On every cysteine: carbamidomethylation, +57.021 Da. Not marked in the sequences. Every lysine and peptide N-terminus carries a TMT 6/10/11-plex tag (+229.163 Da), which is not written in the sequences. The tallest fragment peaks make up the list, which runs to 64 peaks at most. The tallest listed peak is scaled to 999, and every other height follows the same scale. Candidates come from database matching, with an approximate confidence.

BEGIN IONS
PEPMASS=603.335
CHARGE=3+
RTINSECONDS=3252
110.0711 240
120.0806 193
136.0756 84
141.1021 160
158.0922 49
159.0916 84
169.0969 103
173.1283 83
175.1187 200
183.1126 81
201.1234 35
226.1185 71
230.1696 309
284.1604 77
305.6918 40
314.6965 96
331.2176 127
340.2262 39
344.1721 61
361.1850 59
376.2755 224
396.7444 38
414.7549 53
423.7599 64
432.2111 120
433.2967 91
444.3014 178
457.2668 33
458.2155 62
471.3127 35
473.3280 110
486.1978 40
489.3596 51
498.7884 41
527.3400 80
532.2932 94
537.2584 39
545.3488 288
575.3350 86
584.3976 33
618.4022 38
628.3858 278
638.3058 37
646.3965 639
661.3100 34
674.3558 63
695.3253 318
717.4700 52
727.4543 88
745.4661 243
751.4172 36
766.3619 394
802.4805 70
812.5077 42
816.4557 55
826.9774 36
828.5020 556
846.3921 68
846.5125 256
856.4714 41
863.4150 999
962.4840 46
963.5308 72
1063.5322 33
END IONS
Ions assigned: 175.12 y(1) +R | 638.31 y(4) +YNW | 695.33 y(5) +G | 766.36 y(6) +A | 863.42 y(7) +P | 432.21 y(7)++ | 962.48 y(8) +V | 1063.53 y(9) +T | 331.22 b(1) +T | 444.30 b(2) +I | 545.35 b(3) +T | 646.40 b(4) +T | 745.47 b(5) +V | 846.51 b(6) +T | 158.09 y(1)-NH3 | 344.17 y(2)-NH3 | 458.22 y(3)-NH3 | 846.39 y(7)-NH3 | 527.34 b(3)-H2O | 628.39 b(4)-H2O | 727.45 b(5)-H2O | 828.50 b(6)-H2O | 618.40 a(4) | 717.47 a(5) | 141.10 PA-CO internal | 169.10 PA internal | 173.13 TV-CO internal | 183.11 TV-H2O internal | 201.12 TV internal | 226.12 PAG internal | 136.08 Imm-Y | 159.09 Imm-W | 230.17 cleaved tag
Top hit: TITTVTVPAGYNWR
How sure: 99%
Other candidates: -
Molecular formula: C80[13C]4H131N20[15N]O23
Monoisotopic mass: 1806.9831 Da
Share of listed intensity explained: 74%
Backbone bonds with an ion: 11 of 13
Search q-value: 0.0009
Protein match: Alanine--glyoxylate aminotransferase (Agxt, O35423)
Protein positions: 342-355
Species: Mus musculus
Order not fixed by the main ion series: Y11-W13

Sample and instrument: The sample material stems from Mus musculus. Digestion enzyme: trypsin. Fragmentation: HCD; instrument: Orbitrap Exploris 240.